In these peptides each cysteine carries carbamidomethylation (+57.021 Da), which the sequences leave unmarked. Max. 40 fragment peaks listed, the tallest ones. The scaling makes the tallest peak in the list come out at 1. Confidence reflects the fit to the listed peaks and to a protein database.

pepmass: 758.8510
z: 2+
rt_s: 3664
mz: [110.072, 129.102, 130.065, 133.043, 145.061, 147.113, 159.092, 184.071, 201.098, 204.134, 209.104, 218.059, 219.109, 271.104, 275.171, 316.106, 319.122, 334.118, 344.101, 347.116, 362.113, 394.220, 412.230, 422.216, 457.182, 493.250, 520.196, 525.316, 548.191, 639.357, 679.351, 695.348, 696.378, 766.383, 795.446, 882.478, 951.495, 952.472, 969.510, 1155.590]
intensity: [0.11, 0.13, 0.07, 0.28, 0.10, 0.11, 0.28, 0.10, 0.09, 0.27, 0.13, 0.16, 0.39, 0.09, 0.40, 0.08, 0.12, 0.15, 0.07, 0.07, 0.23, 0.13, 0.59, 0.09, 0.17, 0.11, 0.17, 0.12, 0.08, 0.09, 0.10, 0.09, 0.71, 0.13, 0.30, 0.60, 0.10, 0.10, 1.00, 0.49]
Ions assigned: 147.113 is y1 +K, 204.134 is y2 +G, 275.171 is y3 +A, 412.230 is y4 +H, 525.316 is y5 +I, 639.357 is y6 +N, 696.378 is y7 +G, 795.446 is y8 +V, 882.478 is y9 +S, 969.510 is y10 +S, 1155.590 is y11 +W, 145.061 is b2 +GS, 362.113 is b4 +GC, 548.191 is b5 +W, 129.102 is y1-H2O, 394.220 is y4-H2O, 679.351 is y7-NH3, 951.495 is y10-H2O, 184.071 is b3-H2O, 344.101 is b4-H2O, 334.118 is a4, 520.196 is a5, 209.104 is int(HA), 218.059 is int(GC), 319.122 is int(CW-CO), 347.116 is int(CW), 422.216 is int(GNIH), 110.072 is imm(H), 133.043 is imm(C(cam)), 159.092 is imm(W)
Possible peptides:
  GSGCWSSVGNIHAGK - 99%
Precursor mass error: -0.9 ppm
Intensity explained: 85%
Backbone bonds with an ion: 12 of 14
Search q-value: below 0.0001
Protein: Meprin A subunit beta (Mep1b, Q61847)
Protein positions: 122-136
Protein's organism: Mus musculus
Precursor neutral mass: 1515.687 Da
Residues whose order the peaks leave open: G1-S2, G3-C4

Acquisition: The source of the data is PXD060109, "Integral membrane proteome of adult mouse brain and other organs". The sample under study is from Mus musculus. Conditions of this sample: genotype: wild type; material: kidney; extract: integral membrane fraction (carbonate-extracted); time: adult. The protease used was trypsin.